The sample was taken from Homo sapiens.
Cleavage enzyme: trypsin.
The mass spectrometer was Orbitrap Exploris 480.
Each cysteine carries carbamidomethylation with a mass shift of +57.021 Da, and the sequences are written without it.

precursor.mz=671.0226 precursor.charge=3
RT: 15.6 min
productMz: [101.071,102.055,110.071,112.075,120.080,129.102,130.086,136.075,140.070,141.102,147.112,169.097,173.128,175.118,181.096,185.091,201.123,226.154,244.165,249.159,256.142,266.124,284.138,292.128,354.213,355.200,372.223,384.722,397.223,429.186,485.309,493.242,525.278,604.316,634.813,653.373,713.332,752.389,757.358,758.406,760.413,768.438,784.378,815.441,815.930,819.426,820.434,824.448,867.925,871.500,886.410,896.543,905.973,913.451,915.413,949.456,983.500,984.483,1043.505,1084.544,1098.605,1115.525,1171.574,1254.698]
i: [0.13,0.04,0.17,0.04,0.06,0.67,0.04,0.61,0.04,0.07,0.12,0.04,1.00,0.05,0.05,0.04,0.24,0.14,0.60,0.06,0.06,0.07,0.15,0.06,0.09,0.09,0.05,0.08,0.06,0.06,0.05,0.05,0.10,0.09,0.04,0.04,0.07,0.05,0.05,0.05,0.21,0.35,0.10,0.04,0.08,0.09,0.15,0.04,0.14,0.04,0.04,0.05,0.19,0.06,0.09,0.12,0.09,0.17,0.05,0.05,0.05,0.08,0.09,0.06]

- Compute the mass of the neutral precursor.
  In daltons, 2010.046, from (m/z − 1.00728) × 3.

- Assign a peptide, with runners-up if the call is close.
  TVYQHQK[Formyl]AMKPWIQPK (0.90)

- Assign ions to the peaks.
  173.128 a2, 129.102 y1-18, 136.075 Imm-Y, 244.165 y2, 768.438 y6, 201.123 b2, 760.413 y12^2, 905.973 y14^2, 110.071 Imm-H, 984.483 b8, 284.138 int. PW, 226.154 y2-18, 101.071 Imm-Q, 147.112 y1, 525.278 int. PWIQ, 355.200 y3-17, 604.316 y14^3, 354.213 y3-18, 1115.525 b9, 815.930 y13-17^2, 384.722 y6^2, 266.124 int. QH, 292.128 int. YQ, 256.142 int. PW-28, 397.223 int. PWI, 913.451 b7, 429.186 int. YQH, 1254.698 y10, 372.223 y3, 485.309 y4, 1098.605 y9, 757.358 b6, 824.448 y13^2, 130.086 y1-17